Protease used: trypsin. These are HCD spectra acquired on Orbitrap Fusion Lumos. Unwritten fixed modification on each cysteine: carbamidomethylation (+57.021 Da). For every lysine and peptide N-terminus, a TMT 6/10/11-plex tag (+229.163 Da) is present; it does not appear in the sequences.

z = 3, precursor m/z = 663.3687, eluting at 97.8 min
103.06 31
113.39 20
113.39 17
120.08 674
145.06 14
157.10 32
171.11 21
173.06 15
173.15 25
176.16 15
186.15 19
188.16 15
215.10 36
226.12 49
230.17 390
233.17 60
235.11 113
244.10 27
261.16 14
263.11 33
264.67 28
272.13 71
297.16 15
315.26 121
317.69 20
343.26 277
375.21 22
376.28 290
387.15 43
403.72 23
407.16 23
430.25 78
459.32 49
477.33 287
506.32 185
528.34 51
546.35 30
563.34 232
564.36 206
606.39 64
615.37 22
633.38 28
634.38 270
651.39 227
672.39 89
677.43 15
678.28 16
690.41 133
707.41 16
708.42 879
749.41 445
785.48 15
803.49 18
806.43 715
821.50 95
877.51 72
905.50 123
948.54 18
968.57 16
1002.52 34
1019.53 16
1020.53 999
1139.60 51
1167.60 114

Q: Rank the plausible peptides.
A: IYGADGVDFIGSSTK
Probability correct: 99%
Other contenders: none close

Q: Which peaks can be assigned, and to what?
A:
120.08  immonium F
145.06  int. GS
157.10  int. GV
171.11  int. IG
173.06  int. DG
215.10  int. VD
230.17  tag ion
233.17  int. FI-CO
235.11  int. DF-CO
244.10  int. GAD
261.16  int. FI
263.11  int. DF
272.13  int. DGV
315.26  a1
343.26  b1
376.28  y1
387.15  int. DGVD
407.16  int. YGAD
459.32  y2-H2O
477.33  y2
506.32  b2
546.35  y3-H2O
563.34  b3
564.36  y3
606.39  a4
633.38  y4-H2O
634.38  b4
651.39  y4
690.41  y5-H2O
708.42  y5
749.41  b5
803.49  y6-H2O
806.43  b6
821.50  y6
877.51  a7
905.50  b7
968.57  y7
1002.52  b8-H2O
1020.53  b8
1139.60  a9
1167.60  b9

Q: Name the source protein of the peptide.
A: Formate--tetrahydrofolate ligase 2 (fhs2, Q24ZZ8), residues 457 to 471.

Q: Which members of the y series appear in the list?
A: y1, y2, y3, y4, y5, y6 and y7.